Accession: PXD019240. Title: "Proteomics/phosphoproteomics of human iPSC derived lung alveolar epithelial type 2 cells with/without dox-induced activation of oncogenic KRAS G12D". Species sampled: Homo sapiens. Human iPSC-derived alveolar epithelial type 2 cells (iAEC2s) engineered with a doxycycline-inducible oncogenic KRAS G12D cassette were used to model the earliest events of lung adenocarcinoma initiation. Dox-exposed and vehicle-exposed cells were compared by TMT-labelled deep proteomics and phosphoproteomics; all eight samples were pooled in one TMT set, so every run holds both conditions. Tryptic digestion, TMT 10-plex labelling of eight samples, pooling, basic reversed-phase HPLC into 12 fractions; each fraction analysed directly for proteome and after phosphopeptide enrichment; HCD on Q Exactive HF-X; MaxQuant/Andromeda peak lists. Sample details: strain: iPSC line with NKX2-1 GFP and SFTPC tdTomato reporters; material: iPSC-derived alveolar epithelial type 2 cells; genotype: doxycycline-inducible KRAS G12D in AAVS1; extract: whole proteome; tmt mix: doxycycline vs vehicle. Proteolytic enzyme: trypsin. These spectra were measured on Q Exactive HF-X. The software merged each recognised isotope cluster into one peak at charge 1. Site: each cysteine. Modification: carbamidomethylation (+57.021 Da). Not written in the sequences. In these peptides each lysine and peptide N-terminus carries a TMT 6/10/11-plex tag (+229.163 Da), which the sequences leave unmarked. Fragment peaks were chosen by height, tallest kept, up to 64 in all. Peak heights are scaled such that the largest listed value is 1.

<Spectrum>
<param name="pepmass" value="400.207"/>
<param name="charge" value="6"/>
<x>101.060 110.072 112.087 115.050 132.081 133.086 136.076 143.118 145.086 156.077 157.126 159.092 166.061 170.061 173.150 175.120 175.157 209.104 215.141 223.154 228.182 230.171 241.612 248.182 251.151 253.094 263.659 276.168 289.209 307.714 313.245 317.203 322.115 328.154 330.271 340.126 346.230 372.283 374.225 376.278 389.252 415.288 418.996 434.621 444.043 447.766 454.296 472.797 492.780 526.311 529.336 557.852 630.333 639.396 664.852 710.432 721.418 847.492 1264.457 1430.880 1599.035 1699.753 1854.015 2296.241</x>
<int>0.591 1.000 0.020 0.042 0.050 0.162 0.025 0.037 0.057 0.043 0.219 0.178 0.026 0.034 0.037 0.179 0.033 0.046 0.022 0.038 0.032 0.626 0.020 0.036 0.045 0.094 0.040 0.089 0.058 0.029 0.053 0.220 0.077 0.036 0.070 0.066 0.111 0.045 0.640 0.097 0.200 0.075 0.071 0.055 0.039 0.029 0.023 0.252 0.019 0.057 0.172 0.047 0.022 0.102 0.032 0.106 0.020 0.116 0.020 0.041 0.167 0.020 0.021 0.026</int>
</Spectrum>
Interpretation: SGVSDHWALDDHHALHLTR (confidence 99%)
Explained intensity: 58% | Backbone bonds with an ion: 10 of 18 | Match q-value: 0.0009 | Protein: Methylcrotonoyl-CoA carboxylase beta chain, mitochondrial (MCCC2, Q9HCC0) | Residues: 270-288 | Precursor neutral mass: 2395.198 Da
Explained peaks: 110.072 immonium H | 112.087 immonium R-NH3 | 159.092 immonium W | 175.120 y1 | 209.104 int HA | 215.141 int LT | 230.171 tag ion | 251.151 int LH | 253.094 int DH | 263.659 y4++ | 276.168 y2 | 289.209 a1 | 317.203 b1 | 322.115 int SDH-H2O | 340.126 int SDH | 346.230 a2 | 374.225 b2 | 389.252 y3 | 492.780 y8++ | 526.311 y4 | 639.396 y5 | 710.432 y6 | 847.492 y7